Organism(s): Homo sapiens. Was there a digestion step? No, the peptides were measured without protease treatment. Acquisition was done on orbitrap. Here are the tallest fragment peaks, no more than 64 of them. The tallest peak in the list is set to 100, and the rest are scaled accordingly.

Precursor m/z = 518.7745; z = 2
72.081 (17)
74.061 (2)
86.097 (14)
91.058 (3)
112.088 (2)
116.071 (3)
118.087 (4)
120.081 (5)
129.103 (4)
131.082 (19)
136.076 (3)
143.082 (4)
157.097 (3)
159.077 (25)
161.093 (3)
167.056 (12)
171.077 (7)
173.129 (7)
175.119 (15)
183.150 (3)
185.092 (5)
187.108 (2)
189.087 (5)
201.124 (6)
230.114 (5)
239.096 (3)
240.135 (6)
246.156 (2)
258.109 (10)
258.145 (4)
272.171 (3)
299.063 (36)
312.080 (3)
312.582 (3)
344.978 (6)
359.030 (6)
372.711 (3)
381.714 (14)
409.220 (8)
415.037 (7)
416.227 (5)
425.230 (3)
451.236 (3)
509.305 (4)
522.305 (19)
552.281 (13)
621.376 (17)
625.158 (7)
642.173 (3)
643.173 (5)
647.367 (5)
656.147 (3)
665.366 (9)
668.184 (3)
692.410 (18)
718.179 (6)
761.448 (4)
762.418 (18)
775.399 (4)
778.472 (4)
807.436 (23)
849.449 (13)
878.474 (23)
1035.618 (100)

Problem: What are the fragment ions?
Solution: imm. V (72.081); imm. L/I (86.097); imm. R-NH3 (112.088); a(2) (131.082); imm. Y (136.076); b(2) (159.077); y(1) (175.119); b(3) (230.114); y(2) (246.156); internal-AAD (258.109); y(3) (409.220); y(4) (522.305); y(5) (621.376); y(6) (692.410); y(7) (807.436); y(8) (878.474)

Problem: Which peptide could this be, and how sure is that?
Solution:
- SAADAVLYAR (99%)

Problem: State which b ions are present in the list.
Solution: b2 and b3.

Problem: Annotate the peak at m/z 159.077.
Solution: mz=159.077; ion=b(2); description=the first 2 residues (SA), charge 1+

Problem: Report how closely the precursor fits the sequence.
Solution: Error -0.4 ppm vs. calculated m/z 518.7747.

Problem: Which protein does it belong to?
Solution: Oxidative stress-induced growth inhibitor 1 (OSGIN1, Q9UJX0), residues 296 to 305.